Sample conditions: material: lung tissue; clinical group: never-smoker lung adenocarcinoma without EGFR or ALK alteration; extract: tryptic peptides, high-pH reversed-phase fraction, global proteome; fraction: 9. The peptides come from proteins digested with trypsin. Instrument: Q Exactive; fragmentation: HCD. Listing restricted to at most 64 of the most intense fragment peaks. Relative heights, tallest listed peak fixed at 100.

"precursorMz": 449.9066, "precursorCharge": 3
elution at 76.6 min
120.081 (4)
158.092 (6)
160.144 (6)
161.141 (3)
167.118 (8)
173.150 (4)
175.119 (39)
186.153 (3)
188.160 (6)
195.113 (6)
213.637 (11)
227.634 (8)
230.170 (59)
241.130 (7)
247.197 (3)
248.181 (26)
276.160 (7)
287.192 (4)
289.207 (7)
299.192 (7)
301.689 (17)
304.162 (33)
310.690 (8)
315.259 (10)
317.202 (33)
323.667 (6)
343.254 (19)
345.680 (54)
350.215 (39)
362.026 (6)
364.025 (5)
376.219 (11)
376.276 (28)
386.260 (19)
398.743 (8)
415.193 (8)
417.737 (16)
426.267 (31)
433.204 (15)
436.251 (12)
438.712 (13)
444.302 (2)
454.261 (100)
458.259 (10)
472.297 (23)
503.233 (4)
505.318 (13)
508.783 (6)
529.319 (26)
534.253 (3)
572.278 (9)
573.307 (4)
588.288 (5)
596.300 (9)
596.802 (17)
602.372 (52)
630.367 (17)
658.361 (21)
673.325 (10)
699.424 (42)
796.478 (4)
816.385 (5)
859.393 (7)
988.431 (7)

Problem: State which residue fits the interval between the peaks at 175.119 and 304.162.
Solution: The residue mass of glutamate (E) is 129.043, which matches the gap of 129.043.

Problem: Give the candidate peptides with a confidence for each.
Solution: (tmt)-LEGETREER
Confidence: 99%

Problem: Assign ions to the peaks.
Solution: 158.092 (y1-NH3), 175.119 (y1), 230.170 (whole tag), 304.162 (y2), 315.259 (a1), 343.254 (b1), 345.680 (y5²⁺), 415.193 (y3-H2O), 433.204 (y3), 438.712 (y7²⁺), 444.302 (a2), 458.259 (b6²⁺), 472.297 (b2), 503.233 (y8²⁺), 529.319 (b3), 572.278 (y4-NH3), 630.367 (a4), 658.361 (b4), 673.325 (y5-NH3), 859.393 (y7-NH3), 988.431 (y8-NH3)

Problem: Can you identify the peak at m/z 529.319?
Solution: At m/z 529.319: b3, corresponding to the first 3 residues (LEG), charge 1+.

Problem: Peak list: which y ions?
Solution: y1, y2, y3, y5, y7 and y8.